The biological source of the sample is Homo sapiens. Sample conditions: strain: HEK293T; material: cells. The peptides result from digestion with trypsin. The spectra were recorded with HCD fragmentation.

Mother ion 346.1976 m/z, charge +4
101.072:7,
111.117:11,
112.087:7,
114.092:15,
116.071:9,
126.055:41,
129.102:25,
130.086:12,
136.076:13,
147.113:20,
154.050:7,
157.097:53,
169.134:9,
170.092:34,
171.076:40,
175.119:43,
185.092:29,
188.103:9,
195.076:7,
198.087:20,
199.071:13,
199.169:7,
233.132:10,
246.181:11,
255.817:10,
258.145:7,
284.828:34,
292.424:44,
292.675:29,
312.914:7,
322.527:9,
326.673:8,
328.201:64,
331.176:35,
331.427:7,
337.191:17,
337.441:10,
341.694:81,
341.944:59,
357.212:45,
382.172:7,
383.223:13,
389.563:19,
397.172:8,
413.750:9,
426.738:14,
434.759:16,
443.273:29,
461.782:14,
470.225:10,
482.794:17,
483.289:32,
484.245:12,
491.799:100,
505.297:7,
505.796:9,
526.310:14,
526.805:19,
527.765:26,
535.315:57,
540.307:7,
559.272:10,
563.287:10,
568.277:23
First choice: QSPSPSTRPIRR, probability 90%
Modified residues: none; Chemical formula: C57H100N22O18; Monoisotopic mass: 1380.7586 Da; Error: +1.9 ppm; Source protein: Serine/arginine repetitive matrix protein 1 (SRRM1, Q8IYB3); Residues: 712-723; Protein's organism: Homo sapiens; Order not fixed by the main ion series: Q1-S2, S6-R11
What each peak is:
a1: 101.072
immonium R-NH3: 112.087
internal-SP-CO: 157.097
y1: 175.119
internal-SP: 185.092
a2: 188.103
b2-H2O: 198.087
b2-NH3: 199.071
y10^4: 292.424
y10^4 isotope: 292.675
y8^3: 328.201
prec-H2O^4: 341.694
prec-H2O^4 isotope: 341.944
y9^3: 357.212
b4-H2O: 382.172
y10^3: 389.563
y7-NH3^2: 434.759
y7^2: 443.273
internal-PSPST: 470.225
y8-H2O^2: 482.794
y8-NH3^2: 483.289
y8^2: 491.799
y9-H2O^2: 526.310
y9-NH3^2: 526.805
y9^2: 535.315